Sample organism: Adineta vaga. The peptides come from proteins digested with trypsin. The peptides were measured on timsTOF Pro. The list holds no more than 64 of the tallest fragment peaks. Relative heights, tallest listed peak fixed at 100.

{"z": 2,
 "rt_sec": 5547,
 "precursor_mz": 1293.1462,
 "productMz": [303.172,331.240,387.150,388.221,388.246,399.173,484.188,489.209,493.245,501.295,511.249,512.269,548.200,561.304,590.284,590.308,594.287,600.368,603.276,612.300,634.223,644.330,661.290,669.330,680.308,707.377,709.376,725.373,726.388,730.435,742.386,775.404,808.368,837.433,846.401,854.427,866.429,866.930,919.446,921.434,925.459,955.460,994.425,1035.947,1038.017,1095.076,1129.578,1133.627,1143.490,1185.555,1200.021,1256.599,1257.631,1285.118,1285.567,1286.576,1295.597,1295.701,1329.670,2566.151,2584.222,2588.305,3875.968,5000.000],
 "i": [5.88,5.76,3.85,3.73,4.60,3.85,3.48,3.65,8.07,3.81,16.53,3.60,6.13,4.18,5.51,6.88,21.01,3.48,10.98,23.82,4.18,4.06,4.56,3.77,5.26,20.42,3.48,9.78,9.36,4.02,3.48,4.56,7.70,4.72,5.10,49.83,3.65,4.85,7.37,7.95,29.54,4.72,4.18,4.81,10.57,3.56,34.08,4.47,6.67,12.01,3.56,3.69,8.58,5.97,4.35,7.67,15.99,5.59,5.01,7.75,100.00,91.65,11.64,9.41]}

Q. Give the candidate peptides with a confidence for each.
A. [-17.0265]-QGQTITLEAPYAAEPLPTMTWQR, confident, 99%

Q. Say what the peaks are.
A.
- b8, 854.427
- y9, 1129.578
- b9, 925.459
- b6, 612.300
- b6-H2O, 594.287
- b7-H2O, 707.377
- b5, 511.249
- b11, 1185.555
- y18²⁺, 1038.017
- b7, 725.373
- b5-H2O, 493.245
- y7, 919.446
- y4, 590.308
- y2, 303.172
- y11, 1329.670
- y15²⁺ iso1, 866.930
- b12, 1256.599
- y15²⁺, 866.429

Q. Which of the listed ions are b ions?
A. b5, b6, b7, b8, b9, b11 and b12.

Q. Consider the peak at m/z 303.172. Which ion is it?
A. mz=303.172; ion=y2; description=the last 2 residues (QR), charge 1+